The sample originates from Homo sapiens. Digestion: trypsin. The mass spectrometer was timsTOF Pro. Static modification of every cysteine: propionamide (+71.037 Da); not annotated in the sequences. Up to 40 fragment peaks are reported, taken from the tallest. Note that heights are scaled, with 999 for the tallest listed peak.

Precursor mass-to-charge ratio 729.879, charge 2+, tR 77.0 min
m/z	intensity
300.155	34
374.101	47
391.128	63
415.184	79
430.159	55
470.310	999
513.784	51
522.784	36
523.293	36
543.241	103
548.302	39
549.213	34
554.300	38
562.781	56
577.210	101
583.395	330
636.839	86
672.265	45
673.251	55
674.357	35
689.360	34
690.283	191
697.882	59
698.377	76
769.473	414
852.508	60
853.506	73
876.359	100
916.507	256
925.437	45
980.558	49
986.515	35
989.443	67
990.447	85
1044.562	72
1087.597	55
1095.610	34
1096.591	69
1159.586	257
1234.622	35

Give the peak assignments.
470.310 is y4, 769.473 is y6, 583.395 is y5, 1159.586 is y9, 916.507 is y7, 690.283 is b6, 543.241 is b5, 577.210 is int DQM[Oxidation]W, 876.359 is b7, 636.839 is y10^2, 415.184 is b4, 1044.562 is y8, 989.443 is b8, 391.128 is int DQM[Oxidation], 852.508 is y7-CH4SO, 673.251 is b6-NH3, 925.437 is b8-CH4SO, 672.265 is b6-H2O, 522.784 is y8^2, 300.155 is b3

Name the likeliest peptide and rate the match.
DAIDQM[Oxidation]WLPVVR (confidence 99%)

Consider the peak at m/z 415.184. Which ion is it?
Ion: b4. m/z: 415.184. Corresponds to the first 4 residues (DAID), charge 1+.

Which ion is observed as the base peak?
Ion y4 is the peak at m/z 470.310: the last 4 residues (PVVR), charge 1+.